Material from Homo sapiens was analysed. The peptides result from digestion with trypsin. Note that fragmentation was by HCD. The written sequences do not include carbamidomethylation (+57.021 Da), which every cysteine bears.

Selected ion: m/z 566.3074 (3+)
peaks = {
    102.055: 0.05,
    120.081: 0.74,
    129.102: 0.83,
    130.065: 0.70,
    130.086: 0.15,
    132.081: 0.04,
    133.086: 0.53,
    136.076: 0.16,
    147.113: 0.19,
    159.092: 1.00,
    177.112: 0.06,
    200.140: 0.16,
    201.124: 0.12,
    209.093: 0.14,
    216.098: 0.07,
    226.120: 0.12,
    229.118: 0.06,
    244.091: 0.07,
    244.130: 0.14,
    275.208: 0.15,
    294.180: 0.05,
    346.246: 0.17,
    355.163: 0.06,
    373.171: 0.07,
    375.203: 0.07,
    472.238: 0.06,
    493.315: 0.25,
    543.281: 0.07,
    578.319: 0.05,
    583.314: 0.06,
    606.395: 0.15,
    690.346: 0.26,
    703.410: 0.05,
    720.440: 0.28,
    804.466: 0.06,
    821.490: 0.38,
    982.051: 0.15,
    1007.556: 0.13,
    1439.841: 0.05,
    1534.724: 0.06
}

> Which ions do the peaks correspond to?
[(147.113, "y1 +K"), (275.208, "y2 +K"), (346.246, "y3 +A"), (493.315, "y4 +F"), (606.395, "y5 +L"), (720.440, "y6 +N"), (821.490, "y7 +T"), (1007.556, "y8 +W"), (244.130, "b2 +DK"), (373.171, "b3 +E"), (472.238, "b4 +V"), (543.281, "b5 +A"), (690.346, "b6 +F"), (129.102, "y1-H2O"), (130.086, "y1-NH3"), (703.410, "y6-NH3"), (804.466, "y7-NH3"), (226.120, "b2-H2O"), (355.163, "b3-H2O"), (200.140, "internal AK"), (201.124, "internal EV-CO"), (216.098, "internal TN"), (229.118, "internal EV"), (375.203, "internal NLF"), (102.055, "imm(E)"), (120.081, "imm(F)"), (159.092, "imm(W)")]

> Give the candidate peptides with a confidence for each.
DKEVAFWTNLFAKK (confidence 99%)

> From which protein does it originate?
Liver carboxylesterase 1 (CES1, P23141), residues 541 to 554.

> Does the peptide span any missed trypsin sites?
Missed sites: 2, after K2 and K13.